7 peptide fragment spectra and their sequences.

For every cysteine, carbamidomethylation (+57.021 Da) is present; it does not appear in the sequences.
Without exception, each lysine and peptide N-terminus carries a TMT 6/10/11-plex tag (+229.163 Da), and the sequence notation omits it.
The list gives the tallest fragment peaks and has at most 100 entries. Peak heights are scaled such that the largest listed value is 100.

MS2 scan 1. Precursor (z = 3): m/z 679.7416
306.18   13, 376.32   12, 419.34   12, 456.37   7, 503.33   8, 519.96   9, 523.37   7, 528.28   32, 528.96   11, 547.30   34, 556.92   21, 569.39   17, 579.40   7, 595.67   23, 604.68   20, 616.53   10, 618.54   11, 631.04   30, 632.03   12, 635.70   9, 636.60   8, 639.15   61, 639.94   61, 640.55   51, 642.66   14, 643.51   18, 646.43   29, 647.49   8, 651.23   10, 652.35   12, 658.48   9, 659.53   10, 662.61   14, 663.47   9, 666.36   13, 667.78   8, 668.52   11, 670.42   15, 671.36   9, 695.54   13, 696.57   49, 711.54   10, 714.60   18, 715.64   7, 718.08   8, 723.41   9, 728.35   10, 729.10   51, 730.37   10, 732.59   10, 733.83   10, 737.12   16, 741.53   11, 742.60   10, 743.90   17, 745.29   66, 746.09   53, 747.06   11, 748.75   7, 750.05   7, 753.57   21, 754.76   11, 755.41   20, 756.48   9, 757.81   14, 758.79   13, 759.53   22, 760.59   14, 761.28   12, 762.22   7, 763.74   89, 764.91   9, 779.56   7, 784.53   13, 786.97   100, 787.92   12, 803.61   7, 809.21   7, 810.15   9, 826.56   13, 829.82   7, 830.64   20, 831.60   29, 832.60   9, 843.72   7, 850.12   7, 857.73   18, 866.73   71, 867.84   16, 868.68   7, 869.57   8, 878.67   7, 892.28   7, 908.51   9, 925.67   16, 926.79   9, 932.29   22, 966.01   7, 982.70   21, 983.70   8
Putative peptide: LIILAN(deam)GGPQALVQIMR (0.85); or something else (0.15)
Fragment matches: {"866.73": "b15^2+", "639.94": "b11^2+", "696.57": "b12^2+", "547.30": "y4", "528.28": "y9^2+", "646.43": "y5", "932.29": "b16^2+", "759.53": "y6", "982.70": "b8", "753.57": "b5", "556.92": "y10^2+", "830.64": "y7", "604.68": "b10^2+", "569.39": "b3", "925.67": "b7", "306.18": "y2", "419.34": "y3", "741.53": "y6-H2O", "754.76": "b5 isotope", "810.15": "b14^2+", "926.79": "b7 isotope", "647.49": "y5 isotope", "983.70": "b8 isotope", "868.68": "b6", "456.37": "b2"}

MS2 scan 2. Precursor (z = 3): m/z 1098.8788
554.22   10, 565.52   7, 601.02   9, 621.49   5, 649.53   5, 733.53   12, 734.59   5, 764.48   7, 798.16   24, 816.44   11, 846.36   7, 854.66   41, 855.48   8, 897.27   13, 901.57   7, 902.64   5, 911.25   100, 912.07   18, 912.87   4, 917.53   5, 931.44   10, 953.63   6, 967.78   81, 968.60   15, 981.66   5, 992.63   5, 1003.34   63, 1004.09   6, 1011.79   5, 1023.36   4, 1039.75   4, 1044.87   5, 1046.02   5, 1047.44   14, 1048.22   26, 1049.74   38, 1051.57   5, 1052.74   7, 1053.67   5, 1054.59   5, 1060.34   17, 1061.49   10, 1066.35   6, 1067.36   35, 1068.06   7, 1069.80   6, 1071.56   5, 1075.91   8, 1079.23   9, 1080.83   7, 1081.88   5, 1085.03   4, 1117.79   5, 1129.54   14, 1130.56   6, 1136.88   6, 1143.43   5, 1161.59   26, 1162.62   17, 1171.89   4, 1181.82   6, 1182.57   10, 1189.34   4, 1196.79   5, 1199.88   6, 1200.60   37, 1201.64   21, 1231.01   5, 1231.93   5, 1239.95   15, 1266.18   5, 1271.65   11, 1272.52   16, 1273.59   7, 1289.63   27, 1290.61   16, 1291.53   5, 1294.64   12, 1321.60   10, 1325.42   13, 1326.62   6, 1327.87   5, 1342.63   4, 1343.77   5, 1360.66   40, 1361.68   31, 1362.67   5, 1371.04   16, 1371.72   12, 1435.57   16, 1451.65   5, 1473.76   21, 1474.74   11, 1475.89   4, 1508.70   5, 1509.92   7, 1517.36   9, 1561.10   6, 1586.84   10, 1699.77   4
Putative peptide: YGGQEHLDAPPAELLLAQTEDYVEYSR isolated at M+1 (0.98)
Fragment matches: {"911.25": "b15^2+", "967.78": "b16^2+", "1003.34": "b17^2+", "854.66": "b14^2+", "1360.66": "y11", "1200.60": "b9", "1067.36": "b18^2+", "1361.68": "y11 isotope", "1289.63": "y10", "1161.59": "y9", "798.16": "b13^2+", "1473.76": "y12", "1201.64": "b9 isotope", "1162.62": "y9 isotope", "1371.04": "b23^2+", "1272.52": "y10-NH3", "1290.61": "y10 isotope", "1435.57": "b24^2+", "1239.95": "b21^2+", "1047.44": "y18^2+", "1129.54": "b8", "733.53": "b12^2+", "1271.65": "y10-H2O", "816.44": "y6", "1474.74": "y12 isotope", "1182.57": "b9-H2O or b20^2+", "1586.84": "y13", "554.22": "y4", "931.44": "y7", "601.02": "b9^2+", "1273.59": "y10-NH3 isotope", "901.57": "b6", "764.48": "b5", "1130.56": "b8 isotope", "1117.79": "b19^2+", "902.64": "b6 isotope", "1342.63": "y11-H2O"}

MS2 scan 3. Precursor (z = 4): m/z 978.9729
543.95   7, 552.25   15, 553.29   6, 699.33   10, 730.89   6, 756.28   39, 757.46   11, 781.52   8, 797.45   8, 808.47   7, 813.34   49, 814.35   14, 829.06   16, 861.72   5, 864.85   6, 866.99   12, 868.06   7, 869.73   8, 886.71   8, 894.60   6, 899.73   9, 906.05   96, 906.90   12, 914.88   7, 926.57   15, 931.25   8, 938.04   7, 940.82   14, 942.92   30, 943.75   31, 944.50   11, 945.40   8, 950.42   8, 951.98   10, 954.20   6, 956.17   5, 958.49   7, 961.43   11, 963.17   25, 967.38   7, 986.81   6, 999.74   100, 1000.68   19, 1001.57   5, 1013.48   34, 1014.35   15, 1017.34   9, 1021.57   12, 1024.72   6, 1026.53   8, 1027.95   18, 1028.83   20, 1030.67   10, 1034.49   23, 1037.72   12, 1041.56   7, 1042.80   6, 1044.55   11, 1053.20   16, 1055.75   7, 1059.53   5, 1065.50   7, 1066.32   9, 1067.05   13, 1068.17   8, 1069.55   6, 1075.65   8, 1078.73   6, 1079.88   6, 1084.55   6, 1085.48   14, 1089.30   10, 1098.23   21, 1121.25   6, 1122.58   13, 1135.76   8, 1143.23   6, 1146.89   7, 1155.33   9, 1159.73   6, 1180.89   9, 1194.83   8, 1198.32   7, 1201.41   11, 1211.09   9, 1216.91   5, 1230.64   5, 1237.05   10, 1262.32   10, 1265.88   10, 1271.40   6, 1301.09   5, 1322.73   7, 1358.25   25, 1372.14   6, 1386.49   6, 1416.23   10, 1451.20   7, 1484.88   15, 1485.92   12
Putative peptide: GVTEHYGINIDDIDLISANMENALASIGGFCCGR isolated at M+1 (0.98)
Fragment matches: {"999.74": "b16^2+", "813.34": "y7", "756.28": "y6", "1013.48": "y9", "1358.25": "b23^2+", "829.06": "b13^2+", "1014.35": "y9 isotope", "1484.88": "b26-H2O^2+", "926.57": "y8", "552.25": "y4", "814.35": "y7 isotope", "757.46": "y6 isotope", "1201.41": "b20^2+", "699.33": "y5", "1265.88": "b21^2+", "886.71": "b14^2+", "1135.76": "b19^2+", "1322.73": "b22^2+", "1084.55": "y10", "1078.73": "b18^2+", "553.29": "y4 isotope"}

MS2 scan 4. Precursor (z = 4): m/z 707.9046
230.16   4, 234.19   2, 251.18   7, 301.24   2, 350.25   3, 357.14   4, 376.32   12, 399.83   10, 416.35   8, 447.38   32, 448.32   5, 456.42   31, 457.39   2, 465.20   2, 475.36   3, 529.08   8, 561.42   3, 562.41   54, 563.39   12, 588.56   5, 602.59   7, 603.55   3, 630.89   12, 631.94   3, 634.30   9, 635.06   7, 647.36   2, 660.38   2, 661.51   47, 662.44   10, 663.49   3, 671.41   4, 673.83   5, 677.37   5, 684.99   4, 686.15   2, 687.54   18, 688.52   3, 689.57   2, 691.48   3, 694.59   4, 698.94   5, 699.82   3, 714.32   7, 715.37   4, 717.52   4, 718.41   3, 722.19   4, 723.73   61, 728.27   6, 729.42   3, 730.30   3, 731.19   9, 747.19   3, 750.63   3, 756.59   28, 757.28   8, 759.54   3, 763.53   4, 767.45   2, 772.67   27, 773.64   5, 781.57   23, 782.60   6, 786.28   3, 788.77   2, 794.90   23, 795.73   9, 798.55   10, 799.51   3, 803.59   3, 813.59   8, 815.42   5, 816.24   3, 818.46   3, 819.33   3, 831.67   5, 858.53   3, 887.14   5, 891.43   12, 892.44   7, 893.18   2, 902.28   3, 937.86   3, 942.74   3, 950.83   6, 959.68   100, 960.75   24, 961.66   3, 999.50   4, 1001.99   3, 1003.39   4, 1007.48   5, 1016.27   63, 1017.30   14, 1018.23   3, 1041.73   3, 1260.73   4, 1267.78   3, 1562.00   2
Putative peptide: MKLPQFGISTPGSDLHVN(deam)AK (0.98)
Fragment matches: {"959.68": "b14^2+", "1016.27": "b15^2+", "723.73": "b16^3+", "562.41": "y3", "661.51": "y4", "447.38": "y2", "456.42": "y6^2+", "756.59": "b17^3+", "772.67": "b10-H2O^2+", "781.57": "b10^2+", "794.90": "b18^3+", "687.54": "b8^2+", "563.39": "y3 isotope", "630.89": "b7^2+", "376.32": "y1", "662.44": "y4 isotope", "399.83": "y5^2+", "798.55": "y5", "634.30": "y10^2+", "731.19": "b9^2+", "416.35": "b3^2+", "529.08": "b5^2+", "887.14": "y15^2+", "448.32": "y2 isotope", "831.67": "b3", "1260.73": "b7", "684.99": "y11^2+", "803.59": "a3", "858.53": "b12^2+", "799.51": "y5 isotope", "1267.78": "y10", "1562.00": "b10"}

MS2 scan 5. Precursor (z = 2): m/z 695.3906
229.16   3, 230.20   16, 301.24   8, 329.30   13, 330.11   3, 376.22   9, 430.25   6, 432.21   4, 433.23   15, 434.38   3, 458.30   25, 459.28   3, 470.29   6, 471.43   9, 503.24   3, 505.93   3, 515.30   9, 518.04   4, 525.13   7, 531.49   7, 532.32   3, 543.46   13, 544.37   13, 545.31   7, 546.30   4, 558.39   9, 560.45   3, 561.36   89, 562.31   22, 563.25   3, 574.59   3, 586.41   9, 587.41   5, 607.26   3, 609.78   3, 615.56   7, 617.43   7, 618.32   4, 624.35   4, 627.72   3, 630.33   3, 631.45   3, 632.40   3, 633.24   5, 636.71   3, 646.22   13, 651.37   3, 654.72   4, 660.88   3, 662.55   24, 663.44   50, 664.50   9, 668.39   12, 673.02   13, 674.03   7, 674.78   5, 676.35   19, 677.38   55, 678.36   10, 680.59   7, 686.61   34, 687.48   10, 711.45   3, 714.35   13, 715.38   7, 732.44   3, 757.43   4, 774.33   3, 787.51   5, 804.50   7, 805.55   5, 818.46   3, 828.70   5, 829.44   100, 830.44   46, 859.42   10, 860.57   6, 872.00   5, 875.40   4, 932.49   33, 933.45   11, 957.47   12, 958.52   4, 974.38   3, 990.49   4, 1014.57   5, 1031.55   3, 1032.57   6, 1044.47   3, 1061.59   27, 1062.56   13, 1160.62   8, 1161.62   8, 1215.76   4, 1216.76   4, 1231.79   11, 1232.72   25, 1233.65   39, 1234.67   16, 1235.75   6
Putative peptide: VEGAQN(deam)QGK (0.98)
Fragment matches: {"829.44": "b6", "561.36": "y3", "830.44": "b6 isotope", "686.61": "parent-H2O^2+", "932.49": "y7", "1061.59": "y8", "458.30": "b2", "562.31": "y3 isotope", "676.35": "y4", "433.23": "y2", "329.30": "b1", "1062.56": "y8 isotope", "714.35": "b5", "957.47": "b7", "933.45": "y7 isotope", "515.30": "b3", "586.41": "b4", "558.39": "a4", "376.22": "y1", "301.24": "a1", "715.38": "b5 isotope", "804.50": "y5", "430.25": "a2", "787.51": "y5-NH3", "1014.57": "b8", "805.55": "y5 isotope", "875.40": "y6", "958.52": "b7 isotope", "459.28": "b2 isotope", "434.38": "y2 isotope"}

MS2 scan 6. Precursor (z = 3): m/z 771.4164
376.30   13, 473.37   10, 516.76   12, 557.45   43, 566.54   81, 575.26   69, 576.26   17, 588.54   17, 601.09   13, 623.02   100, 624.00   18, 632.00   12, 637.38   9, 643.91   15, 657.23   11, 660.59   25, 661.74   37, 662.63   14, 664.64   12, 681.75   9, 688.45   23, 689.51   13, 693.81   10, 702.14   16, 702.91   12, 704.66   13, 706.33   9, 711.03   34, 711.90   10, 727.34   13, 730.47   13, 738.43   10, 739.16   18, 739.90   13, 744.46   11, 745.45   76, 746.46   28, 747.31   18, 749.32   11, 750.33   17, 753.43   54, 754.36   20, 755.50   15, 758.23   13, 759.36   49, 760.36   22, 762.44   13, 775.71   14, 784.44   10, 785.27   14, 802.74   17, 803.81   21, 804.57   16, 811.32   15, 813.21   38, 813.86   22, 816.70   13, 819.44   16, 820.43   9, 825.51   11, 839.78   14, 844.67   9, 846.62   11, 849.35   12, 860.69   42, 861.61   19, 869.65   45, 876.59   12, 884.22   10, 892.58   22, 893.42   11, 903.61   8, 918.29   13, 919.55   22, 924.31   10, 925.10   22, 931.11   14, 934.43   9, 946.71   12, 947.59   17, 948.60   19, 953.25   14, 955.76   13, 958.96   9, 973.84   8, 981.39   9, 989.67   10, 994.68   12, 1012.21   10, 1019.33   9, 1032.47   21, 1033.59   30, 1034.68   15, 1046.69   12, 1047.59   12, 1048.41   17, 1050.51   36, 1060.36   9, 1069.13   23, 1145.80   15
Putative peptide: LFSEIQTTLGTFGLN(deam)GLDR (0.90)
Fragment matches: {"623.02": "b9-H2O^2+", "745.45": "y7", "575.26": "y5", "869.65": "b14^2+", "860.69": "b14-H2O^2+", "813.21": "b13^2+", "1050.51": "y10", "711.03": "b11^2+", "746.46": "y7 isotope", "660.59": "b10^2+", "688.45": "y6", "892.58": "y8", "947.59": "b6", "576.26": "y5 isotope", "819.44": "b5", "955.76": "b16^2+", "689.51": "y6 isotope", "632.00": "b9^2+", "893.42": "y8 isotope", "784.44": "b12^2+", "1012.21": "b17^2+", "820.43": "b5 isotope", "706.33": "b4"}

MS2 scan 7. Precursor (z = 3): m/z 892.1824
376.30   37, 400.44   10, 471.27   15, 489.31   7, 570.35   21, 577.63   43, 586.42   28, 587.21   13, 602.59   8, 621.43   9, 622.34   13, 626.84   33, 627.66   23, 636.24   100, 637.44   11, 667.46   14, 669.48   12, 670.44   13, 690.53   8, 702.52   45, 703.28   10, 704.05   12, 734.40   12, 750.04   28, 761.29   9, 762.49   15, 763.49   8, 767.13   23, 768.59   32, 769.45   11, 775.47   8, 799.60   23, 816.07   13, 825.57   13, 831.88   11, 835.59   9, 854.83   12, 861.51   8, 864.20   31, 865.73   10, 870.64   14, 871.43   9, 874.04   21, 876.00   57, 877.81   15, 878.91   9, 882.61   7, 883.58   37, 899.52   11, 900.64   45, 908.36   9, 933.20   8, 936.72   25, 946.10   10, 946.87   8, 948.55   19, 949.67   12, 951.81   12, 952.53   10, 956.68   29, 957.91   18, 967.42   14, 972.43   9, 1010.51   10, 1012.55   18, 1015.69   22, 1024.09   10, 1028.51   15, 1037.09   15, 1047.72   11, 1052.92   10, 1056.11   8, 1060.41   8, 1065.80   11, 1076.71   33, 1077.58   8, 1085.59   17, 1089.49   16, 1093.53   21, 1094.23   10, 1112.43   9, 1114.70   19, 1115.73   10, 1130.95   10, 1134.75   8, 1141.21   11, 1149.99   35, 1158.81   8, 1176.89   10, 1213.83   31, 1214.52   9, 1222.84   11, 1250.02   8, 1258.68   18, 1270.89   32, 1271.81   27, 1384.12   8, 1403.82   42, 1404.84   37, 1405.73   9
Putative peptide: KEGPTLSVPMVQGECLLK isolated at M+1 (0.85); or KEGPTLSVPMVQ(deam)GECLLK (0.10)
The 1 Da shift has two readings: isotope or deamidation.
Fragment matches (top candidate): {"636.24": "b8^2+", "702.52": "y10^2+", "1403.82": "y10", "1404.84": "y10 isotope", "376.30": "y1", "1149.99": "b17^2+", "1076.71": "y7", "1270.89": "b8", "956.68": "b14^2+", "750.04": "b10^2+", "586.42": "b7^2+", "1271.81": "b8 isotope", "799.60": "b11^2+", "948.55": "y6", "762.49": "y4", "870.64": "b4", "949.67": "y6 isotope", "602.59": "y3", "1158.81": "y8-NH3", "1077.58": "y7 isotope", "763.49": "y4 isotope", "489.31": "y2"}

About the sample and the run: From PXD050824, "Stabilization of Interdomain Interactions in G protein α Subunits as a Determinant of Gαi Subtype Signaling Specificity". The sample derives from Homo sapiens. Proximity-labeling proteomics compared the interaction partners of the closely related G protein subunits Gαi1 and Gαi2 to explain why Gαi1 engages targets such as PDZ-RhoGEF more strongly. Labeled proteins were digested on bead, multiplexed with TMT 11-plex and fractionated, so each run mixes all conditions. The peptides result from digestion with trypsin. The peptide ions were fragmented by CID; the mass spectrometer was Orbitrap Fusion. Fragments were measured at unit resolution, so match them within 0.5 m/z.